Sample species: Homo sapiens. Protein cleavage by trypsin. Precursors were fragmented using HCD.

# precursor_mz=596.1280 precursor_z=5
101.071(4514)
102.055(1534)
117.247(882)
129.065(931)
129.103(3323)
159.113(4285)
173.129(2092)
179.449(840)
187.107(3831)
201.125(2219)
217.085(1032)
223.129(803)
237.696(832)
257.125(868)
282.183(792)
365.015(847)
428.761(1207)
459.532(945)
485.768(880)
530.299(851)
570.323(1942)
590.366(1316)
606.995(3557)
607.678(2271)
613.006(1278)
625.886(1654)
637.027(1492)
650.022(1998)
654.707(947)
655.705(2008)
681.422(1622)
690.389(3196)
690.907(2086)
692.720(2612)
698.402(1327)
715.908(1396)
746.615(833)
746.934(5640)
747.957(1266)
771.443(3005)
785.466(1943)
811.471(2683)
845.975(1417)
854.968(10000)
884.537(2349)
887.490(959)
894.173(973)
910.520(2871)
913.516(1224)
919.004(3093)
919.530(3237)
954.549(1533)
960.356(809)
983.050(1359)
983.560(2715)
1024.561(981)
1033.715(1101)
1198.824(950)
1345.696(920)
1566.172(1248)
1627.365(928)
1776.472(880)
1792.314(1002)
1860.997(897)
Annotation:
101.071,immonium Q
102.055,immonium E
129.103,y1-H2O
159.113,a2
187.107,b2
257.125,int(QGA)
282.183,b3-H2O
570.323,y14^3+
613.006,y15^3+
681.422,y5
690.389,y11^2+
746.934,y12^2+
845.975,y14-H2O^2+
854.968,y14^2+
919.004,y15^2+
Candidates: {"VSLLKDDLQGAQSEIEAKQEIQHLRK": "toss-up"}